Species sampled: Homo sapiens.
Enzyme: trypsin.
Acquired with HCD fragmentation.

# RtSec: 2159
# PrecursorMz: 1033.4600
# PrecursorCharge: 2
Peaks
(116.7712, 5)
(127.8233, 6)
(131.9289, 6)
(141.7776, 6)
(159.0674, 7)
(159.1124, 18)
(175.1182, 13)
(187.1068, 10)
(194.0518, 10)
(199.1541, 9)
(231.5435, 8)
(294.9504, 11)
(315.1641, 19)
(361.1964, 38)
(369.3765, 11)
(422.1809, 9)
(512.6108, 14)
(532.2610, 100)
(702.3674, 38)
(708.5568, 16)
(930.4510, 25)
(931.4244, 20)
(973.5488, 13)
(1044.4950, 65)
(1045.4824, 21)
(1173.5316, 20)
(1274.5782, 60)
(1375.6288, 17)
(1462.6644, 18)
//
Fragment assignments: 175.1182 is y1+; 361.1964 is y2+; 532.2610 is y4+; 702.3674 is y6+; 930.4510 is y8+; 1044.4950 is y9+; 1173.5316 is y10+; 1274.5782 is y11+; 1375.6288 is y12+; 1462.6644 is y13+; 187.1068 is b2+; 315.1641 is b3+; 159.1124 is a2+
Suggested sequence: SVQSSN(deam)STTENNNGLGNWR
Probability: 85%
Not ruled out: SVQSSNSTTENNNGLGNWR with an M+1 precursor (prob. 10%)
Formula: C82H128N28O35
Error: -2.1 ppm
Bonds covered: 12 of 18
Protein match: Trinucleotide repeat-containing gene 6B protein (TNRC6B, Q9UPQ9)
Residues: 267-285
Observed mass: 2064.905 Da
Order taken from the database: S1-V2, S4-N6, G14-L15, G16-N17